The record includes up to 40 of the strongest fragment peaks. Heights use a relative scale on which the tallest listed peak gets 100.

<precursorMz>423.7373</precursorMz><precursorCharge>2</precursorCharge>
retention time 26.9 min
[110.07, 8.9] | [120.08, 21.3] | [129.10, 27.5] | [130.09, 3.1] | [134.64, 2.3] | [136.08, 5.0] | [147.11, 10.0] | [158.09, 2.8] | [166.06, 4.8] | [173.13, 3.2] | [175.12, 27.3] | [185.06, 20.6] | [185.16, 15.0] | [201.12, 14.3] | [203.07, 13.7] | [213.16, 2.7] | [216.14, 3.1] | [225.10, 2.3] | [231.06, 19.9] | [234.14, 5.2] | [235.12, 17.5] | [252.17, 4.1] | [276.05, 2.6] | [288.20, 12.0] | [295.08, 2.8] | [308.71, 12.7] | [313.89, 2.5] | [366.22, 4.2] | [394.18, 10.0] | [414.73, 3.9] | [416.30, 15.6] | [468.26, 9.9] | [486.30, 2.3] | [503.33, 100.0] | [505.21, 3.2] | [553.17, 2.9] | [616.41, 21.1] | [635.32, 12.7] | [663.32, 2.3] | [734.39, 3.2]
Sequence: DDISKLR
Probability correct: 99%
Runners-up: -
Calculated monoisotopic mass: 845.4607 Da; Intensity explained: 57%; Cleavages seen: 6 of 6; From protein: Isoleucine--tRNA ligase, mitochondrial (IARS2, Q9NSE4); Neutral mass: 845.460 Da
Explained peaks: y1-NH3 (158.09) | IS-CO internal (173.13) | y1 (175.12) | IS internal (201.12) | a2 (203.07) | SK internal (216.14) | b2 (231.06) | y4²⁺ (252.17) | y2 (288.20) | y5²⁺ (308.71) | y6²⁺ (366.22) | p-H2O²⁺ (414.73) | y3 (416.30) | y4-NH3 (486.30) | y4 (503.33) | y5 (616.41)

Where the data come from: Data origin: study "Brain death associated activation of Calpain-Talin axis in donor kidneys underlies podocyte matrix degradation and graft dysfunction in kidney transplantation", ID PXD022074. The sample was sourced from Homo sapiens. Experimental condition: run type: fraction series; material: kidney cortex biopsy, pooled; fraction: gel slice 07. The digesting enzyme was trypsin. Acquisition instrument: Q Exactive HF.